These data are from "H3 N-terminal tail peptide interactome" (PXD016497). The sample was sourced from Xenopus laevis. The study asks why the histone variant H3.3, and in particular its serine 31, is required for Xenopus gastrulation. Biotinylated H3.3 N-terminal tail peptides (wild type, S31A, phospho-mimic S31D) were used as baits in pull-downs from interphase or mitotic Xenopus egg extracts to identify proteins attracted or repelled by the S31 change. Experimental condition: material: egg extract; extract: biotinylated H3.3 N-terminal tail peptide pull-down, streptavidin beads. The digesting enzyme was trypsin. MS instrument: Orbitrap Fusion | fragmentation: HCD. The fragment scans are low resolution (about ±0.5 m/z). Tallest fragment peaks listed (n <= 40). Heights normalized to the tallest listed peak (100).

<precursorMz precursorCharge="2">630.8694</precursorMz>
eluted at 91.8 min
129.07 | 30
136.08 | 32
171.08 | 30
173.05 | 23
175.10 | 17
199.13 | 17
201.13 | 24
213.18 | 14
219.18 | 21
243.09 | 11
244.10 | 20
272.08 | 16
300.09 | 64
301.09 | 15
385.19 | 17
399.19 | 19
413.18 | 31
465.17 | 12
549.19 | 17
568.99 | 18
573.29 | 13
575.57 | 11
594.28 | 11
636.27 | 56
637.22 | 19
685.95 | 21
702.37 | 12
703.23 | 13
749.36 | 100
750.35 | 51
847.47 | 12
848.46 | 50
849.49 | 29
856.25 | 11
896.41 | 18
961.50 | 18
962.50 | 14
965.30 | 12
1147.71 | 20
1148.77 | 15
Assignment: LGELVISFLNR
Match confidence: 0.99
Modified residues: none
Precursor mass error: +0.4 ppm
Share of listed intensity explained: 59%
Backbone bonds with an ion: 8 of 10
Residues whose order the peaks leave open: F8-N10
Peak labels:
* 175.10 = y1
* 549.19 = y4
* 636.27 = y5
* 749.36 = y6
* 848.46 = y7
* 961.50 = y8
* 1147.71 = y10
* 171.08 = b2
* 300.09 = b3
* 413.18 = b4
* 272.08 = a3 or y2-NH3
* 385.19 = a4 or y3-NH3
* 637.22 = y5+i
* 750.35 = y6+i
* 849.49 = y7+i
* 962.50 = y8+i
* 1148.77 = y10+i